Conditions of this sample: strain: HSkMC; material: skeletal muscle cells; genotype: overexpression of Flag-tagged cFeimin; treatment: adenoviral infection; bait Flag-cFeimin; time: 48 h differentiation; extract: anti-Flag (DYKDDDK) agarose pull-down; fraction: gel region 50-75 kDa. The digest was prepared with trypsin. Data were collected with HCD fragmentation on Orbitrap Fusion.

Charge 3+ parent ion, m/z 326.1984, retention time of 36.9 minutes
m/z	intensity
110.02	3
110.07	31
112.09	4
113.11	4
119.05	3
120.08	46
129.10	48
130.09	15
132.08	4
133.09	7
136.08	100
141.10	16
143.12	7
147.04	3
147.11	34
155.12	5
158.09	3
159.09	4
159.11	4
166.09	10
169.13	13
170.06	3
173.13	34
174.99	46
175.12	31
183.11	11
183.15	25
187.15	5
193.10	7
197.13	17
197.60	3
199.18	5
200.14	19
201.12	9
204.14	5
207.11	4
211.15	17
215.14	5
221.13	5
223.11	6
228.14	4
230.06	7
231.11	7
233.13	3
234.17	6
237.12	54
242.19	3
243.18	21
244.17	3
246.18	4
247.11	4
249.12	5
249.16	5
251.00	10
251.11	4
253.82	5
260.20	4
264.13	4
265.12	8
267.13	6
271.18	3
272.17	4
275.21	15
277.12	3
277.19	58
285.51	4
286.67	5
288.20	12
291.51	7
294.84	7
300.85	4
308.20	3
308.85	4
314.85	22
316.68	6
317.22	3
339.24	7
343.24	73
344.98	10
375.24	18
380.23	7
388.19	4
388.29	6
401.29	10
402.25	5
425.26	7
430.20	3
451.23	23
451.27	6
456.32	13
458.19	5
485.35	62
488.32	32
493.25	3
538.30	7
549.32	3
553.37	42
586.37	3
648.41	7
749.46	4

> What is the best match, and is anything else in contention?
NLTYPLKK (very strong, 99%)

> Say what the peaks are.
147.11 (y1), 275.21 (y2), 388.29 (y3), 485.35 (y4), 243.18 (y4²⁺), 648.41 (y5), 749.46 (y6), 375.24 (y6²⁺), 228.14 (b2), 129.10 (y1-H2O), 130.09 (y1-NH3), 200.14 (a2), 339.24 (int PLK), 136.08 (imm. Y)

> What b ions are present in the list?
b2.

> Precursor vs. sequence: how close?
Referenced to the computed m/z of 326.1990, the error is -2.0 ppm.

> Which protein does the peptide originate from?
Interferon-induced GTP-binding protein Mx2 (MX2, P20592), residues 313 to 320.

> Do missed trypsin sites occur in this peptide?
Missed cleavages: 1; C-terminal to K7.